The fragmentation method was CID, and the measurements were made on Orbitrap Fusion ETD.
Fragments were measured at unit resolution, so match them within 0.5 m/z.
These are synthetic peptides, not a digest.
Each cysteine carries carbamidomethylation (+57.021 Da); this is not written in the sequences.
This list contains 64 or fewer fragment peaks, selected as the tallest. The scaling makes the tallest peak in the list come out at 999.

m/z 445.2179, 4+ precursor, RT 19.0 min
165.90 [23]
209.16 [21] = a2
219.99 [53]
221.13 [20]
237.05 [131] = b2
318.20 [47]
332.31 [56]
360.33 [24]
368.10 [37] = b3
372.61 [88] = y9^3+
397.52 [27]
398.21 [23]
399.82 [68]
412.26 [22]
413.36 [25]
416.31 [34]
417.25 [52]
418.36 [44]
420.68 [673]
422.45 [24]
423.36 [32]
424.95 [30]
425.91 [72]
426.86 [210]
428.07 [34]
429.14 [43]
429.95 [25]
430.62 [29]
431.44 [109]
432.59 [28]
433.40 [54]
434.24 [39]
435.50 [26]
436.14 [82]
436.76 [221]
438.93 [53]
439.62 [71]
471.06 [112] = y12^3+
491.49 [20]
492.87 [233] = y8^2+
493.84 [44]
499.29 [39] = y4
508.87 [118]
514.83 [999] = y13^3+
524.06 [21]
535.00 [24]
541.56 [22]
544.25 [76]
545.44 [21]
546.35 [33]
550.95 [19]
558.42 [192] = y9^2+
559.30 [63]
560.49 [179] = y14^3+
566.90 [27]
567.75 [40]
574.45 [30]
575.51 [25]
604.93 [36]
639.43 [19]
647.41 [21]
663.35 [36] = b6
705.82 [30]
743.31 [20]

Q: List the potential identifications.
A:
1) VHMGTHMWNNAPARR (confidence 99%)

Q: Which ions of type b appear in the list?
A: b2, b3 and b6.

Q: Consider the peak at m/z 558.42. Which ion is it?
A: For m/z 558.42, the assignment is y9^2+: the last 9 residues (MWNNAPARR), charge 2+.

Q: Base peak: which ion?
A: m/z: 514.83 | Ion: y13^3+ | Description: the last 13 residues (MGTHMWNNAPARR), charge 3+

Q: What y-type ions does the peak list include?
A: y4, y8, y9, y12, y13 and y14.